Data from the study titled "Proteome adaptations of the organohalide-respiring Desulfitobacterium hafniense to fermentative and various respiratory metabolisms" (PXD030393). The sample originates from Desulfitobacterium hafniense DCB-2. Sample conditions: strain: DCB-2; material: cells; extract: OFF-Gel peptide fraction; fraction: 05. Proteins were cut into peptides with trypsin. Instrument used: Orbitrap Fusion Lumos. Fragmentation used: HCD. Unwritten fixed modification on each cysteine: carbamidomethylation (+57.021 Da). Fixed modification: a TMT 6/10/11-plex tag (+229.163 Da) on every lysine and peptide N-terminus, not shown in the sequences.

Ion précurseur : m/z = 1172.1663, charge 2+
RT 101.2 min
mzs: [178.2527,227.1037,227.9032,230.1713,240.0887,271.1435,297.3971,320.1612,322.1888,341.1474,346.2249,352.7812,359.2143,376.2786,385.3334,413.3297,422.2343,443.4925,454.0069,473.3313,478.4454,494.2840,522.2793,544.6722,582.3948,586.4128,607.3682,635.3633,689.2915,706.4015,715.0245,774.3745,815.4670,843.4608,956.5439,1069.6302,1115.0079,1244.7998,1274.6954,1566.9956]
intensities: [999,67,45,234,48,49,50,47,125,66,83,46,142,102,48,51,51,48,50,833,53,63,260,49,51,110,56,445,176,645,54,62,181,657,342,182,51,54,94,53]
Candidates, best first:
1. EYLAHLIPEGGYNAIPK (0.99)
PTMs: only the fixed ones
Monoisotopic mass: 2342.3040 Da
Mass error: +6.0 ppm
Explained intensity: 67%
Bonds covered: 10 of 16
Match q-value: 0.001
Neutral mass: 2342.318 Da
Order taken from the database: P8-A14
Fragment matches:
473.3313	y2
843.4608	b5
706.4015	b4
635.3633	b3
956.5439	b6
522.2793	b2
230.1713	tag ion
1069.6302	b7
815.4670	a5
359.2143	b1
322.1888	LAH internal
586.4128	y3
376.2786	y1
1274.6954	y10
227.1037	PE internal
341.1474	PEGG internal
494.2840	a2
607.3682	a3